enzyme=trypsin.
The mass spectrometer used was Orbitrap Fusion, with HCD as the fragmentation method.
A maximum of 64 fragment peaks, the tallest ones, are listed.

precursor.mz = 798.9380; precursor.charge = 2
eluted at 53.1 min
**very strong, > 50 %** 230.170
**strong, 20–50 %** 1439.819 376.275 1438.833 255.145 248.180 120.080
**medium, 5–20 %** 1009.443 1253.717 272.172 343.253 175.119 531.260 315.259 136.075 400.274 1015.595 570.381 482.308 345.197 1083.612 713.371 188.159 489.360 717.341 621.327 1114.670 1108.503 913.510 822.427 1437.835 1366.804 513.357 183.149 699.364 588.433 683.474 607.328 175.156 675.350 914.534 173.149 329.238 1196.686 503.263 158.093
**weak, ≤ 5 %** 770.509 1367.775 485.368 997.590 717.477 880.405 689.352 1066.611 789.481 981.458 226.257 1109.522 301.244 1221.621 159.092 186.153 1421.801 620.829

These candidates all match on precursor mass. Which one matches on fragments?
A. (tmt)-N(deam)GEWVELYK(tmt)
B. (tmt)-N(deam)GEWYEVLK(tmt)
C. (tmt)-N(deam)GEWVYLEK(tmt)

B, that is, (tmt)-N(deam)GEWYEVLK(tmt).

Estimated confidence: firm
Peak identities: 136.08 immonium Y | 159.09 immonium W | 230.17 cleaved tag | 345.20 b1 | 376.28 y1 | 489.36 y2 | 503.26 a3 | 531.26 b3 | 588.43 y3 | 717.34 b4 | 717.48 y4 | 880.41 b5 | 981.46 a6 | 1009.44 b6 | 1066.61 y6 | 1108.50 b7